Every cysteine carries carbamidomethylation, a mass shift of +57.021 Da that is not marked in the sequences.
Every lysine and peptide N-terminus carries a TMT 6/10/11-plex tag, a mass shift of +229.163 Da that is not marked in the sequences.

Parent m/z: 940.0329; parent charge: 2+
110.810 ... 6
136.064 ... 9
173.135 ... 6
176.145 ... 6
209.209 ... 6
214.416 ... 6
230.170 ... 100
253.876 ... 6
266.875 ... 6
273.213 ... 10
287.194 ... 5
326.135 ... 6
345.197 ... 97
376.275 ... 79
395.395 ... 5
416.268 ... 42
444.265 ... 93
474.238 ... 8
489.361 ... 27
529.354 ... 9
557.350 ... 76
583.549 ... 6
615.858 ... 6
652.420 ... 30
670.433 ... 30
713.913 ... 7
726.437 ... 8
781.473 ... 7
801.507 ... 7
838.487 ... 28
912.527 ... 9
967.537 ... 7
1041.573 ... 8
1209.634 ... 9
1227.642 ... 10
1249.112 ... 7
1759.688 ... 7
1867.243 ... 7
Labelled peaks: 376.28 y1 | 489.36 y2 | 652.42 y3 | 781.47 y4 | 838.49 y5 | 967.54 y6 | 1209.63 y8 | 345.20 b1 | 444.27 b2 | 557.35 b3 | 670.43 b4 | 912.53 b6 | 1041.57 b7 | 1227.64 b9 | 416.27 a2 | 529.35 a3 | 230.17 tag ion
Peptide candidates:
1. DVIINQEGEYIK - 99%
Molecular formula: C79[13C]8H141N17[15N]2O26; Precursor mass error: +0.4 ppm; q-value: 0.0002; From protein: Echinoderm microtubule-associated protein-like 4 (EML4, Q9HC35); Residues: 217-228; Taxon: Homo sapiens; Precursor neutral mass: 1878.051 Da

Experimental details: Material from Homo sapiens was analysed. The sample: material: secretome (cell culture supernatant). The digesting enzyme was trypsin. Which instrument? Q Exactive.